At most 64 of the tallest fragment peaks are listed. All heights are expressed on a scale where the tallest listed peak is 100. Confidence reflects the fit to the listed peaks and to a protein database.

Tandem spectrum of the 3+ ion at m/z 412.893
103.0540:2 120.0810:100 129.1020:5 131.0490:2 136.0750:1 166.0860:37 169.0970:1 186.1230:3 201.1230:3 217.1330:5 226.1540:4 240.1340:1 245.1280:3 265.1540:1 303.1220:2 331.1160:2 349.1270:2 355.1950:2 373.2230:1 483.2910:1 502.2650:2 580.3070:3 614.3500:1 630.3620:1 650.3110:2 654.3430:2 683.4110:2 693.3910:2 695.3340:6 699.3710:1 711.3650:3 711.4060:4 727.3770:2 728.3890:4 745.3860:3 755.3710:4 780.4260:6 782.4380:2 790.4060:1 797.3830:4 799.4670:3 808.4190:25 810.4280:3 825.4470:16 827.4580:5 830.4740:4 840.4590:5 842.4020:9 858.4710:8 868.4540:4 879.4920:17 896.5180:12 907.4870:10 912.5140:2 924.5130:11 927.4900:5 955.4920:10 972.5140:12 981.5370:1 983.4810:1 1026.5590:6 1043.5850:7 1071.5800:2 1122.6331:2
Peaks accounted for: 166.0860: y1, 265.1540: y2, 245.1280: b2, 373.2230: b3, 502.2650: b4, 630.3620: b5, 745.3860: b6, 858.4710: b7, 972.5140: b8, 1071.5800: b9, 727.3770: b6-H2O, 840.4590: b7-H2O, 955.4920: b8-NH3, 217.1330: a2, 830.4740: a7, 1043.5850: a9, 226.1540: int PK, 355.1950: int PKE, 483.2910: int PKEK, 711.4060: int PKEKDL, 120.0810: imm F
Candidates:
- FPKEKDLNVF: confident
Modified residues: none | Formula: C59H89N13O16 | Monoisotopic mass: 1235.6550 Da | Share of listed intensity explained: 52% | Cleavages seen: 8 of 9 | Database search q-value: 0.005 | Measured neutral mass: 1235.657 Da

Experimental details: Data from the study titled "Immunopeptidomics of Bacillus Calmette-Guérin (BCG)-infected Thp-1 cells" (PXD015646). Recorded for this sample: organism: Homo sapiens infected with Mycobacterium bovis BCG; strain: THP-1; material: macrophage-like cells (PMA-differentiated); treatment: infection with BCG-GFP; extract: HLA class I-bound peptides (W6/32 immunoprecipitation); fraction: pooled even HPLC fractions. The peptides under study were measured in the absence of a protease digestion step. Which instrument? Orbitrap Fusion Lumos.